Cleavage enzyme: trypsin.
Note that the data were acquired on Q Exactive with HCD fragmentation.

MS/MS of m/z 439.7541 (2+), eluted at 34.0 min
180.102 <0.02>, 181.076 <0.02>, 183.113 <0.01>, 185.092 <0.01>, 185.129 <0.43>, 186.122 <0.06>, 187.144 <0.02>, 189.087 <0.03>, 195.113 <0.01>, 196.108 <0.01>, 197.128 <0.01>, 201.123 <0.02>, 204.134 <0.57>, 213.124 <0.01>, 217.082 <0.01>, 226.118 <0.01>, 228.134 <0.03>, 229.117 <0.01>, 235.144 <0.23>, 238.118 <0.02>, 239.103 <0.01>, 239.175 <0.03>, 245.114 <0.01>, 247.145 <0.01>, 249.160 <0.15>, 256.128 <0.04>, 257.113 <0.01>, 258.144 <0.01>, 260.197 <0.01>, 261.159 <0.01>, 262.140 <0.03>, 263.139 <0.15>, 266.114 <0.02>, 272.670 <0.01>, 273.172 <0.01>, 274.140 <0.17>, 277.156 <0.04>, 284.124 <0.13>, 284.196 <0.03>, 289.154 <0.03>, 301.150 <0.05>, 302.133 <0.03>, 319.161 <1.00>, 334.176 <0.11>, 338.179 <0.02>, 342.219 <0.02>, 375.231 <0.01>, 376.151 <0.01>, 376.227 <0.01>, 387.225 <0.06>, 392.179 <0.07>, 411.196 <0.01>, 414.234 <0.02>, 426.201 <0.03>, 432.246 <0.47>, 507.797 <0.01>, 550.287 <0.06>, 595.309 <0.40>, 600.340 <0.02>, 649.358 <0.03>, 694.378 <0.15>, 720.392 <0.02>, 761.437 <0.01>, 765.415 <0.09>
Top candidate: LAVYIDK[Carbamidomethyl] - fair
Measured neutral mass: 877.494 Da
Marked peaks:
185.13  b2
201.12  int. ID-CO
204.13  y1
229.12  int. ID
235.14  int. VY-CO
249.16  int. YI-CO
263.14  int. VY
277.16  int. YI
284.20  b3
289.15  y4-H2O++
301.15  y2-H2O
302.13  y2-NH3
319.16  y2
334.18  int. AVY
392.18  int. YID
414.23  y3-H2O
432.25  y3
595.31  y4
694.38  y5
765.42  y6